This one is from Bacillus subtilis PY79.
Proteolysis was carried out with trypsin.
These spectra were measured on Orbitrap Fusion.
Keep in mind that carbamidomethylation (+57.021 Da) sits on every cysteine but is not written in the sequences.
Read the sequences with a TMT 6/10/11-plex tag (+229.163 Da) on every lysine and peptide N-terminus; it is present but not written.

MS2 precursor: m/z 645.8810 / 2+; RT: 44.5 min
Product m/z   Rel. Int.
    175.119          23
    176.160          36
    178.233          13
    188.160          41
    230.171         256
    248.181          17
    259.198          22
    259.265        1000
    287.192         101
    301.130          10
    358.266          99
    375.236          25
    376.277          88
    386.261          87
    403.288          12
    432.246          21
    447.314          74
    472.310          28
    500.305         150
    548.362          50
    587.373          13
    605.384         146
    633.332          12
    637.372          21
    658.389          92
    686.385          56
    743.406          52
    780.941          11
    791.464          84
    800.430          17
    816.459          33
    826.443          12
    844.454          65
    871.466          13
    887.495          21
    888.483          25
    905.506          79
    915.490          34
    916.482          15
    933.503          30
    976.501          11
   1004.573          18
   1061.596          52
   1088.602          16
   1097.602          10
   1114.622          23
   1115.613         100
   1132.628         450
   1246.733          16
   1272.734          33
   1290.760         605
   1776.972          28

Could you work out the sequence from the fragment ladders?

Precursor (2+) at m/z 645.8810: neutral mass 1289.747 Da.

Reading from the C-terminal end, the y series starts at water plus a proton (19.018):
y1 376.277: +357.259 = K(+229.16)
y2 447.314: +71.037 = A
y3 548.362: +101.048 = T
y4 605.384: +57.022 = G
y5 791.464: +186.080 = W
y6 905.506: +114.042 = N
y7 1004.573: +99.067 = V
Mass difference, last y ion to MH+: 286.18 = G with the terminal +229.16

From the N-terminus, the b series, with one proton (1.007) as its origin:
b1 287.192: +286.185 = G with the terminal +229.16
b2 386.261: +99.069 = V
b3 500.305: +114.044 = N
b4 686.385: +186.080 = W
b5 743.406: +57.021 = G
b6 844.454: +101.048 = T
b7 915.490: +71.036 = A
Beyond the last b ion, up to the whole peptide (MH+, less water): 357.25 = K(+229.16)

Calculated mass 1289.750 Da; matched peptide GVNWGTAK.

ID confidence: 0.99
Ions assigned: 230.171 -> whole tag, 259.198 -> a1, 287.192 -> b1, 358.266 -> a2, 376.277 -> y1, 386.261 -> b2, 447.314 -> y2, 472.310 -> a3, 500.305 -> b3, 548.362 -> y3, 587.373 -> y4-18, 605.384 -> y4, 637.372 -> parent-17^2, 658.389 -> a4, 686.385 -> b4, 743.406 -> b5, 791.464 -> y5, 816.459 -> a6, 826.443 -> b6-18, 844.454 -> b6, 887.495 -> y6-18, 888.483 -> y6-17, 905.506 -> y6, 915.490 -> b7, 1004.573 -> y7, 1290.760 -> parent